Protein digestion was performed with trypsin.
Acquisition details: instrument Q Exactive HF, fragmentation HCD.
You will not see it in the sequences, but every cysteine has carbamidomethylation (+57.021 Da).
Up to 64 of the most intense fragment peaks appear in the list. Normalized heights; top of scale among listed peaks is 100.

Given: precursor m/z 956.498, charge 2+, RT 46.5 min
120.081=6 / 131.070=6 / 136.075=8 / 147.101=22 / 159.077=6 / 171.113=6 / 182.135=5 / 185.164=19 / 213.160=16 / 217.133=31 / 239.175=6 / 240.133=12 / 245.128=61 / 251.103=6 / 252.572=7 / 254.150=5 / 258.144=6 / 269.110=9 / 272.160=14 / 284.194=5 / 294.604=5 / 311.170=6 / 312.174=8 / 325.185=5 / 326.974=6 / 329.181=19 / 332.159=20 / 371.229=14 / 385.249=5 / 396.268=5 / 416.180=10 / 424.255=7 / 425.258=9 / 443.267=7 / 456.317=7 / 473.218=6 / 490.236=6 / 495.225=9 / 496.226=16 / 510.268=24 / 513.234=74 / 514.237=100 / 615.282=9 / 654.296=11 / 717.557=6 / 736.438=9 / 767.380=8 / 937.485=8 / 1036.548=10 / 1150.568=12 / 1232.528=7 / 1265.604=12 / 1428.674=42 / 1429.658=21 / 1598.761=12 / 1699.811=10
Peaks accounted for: 120.08 (immonium F), 136.08 (immonium Y), 185.16 (a2), 213.16 (b2), 240.13 (internal VTG-H2O), 254.15 (internal TGI-H2O), 258.14 (internal VTG), 272.16 (internal TGI), 371.23 (b4), 510.27 (y4), 736.44 (y6), 1036.55 (y9), 1150.57 (y10), 1265.60 (y11), 1428.67 (y12), 1598.76 (y14), 1699.81 (y15)
Best hit: IVTGIYDNNGELISTFR (confidence 99%)
Elemental formula: C85H134N22O28 | Monoisotopic mass: 1910.9738 Da | Neutral mass: 1910.981 Da | Termini: one end was not made by the enzyme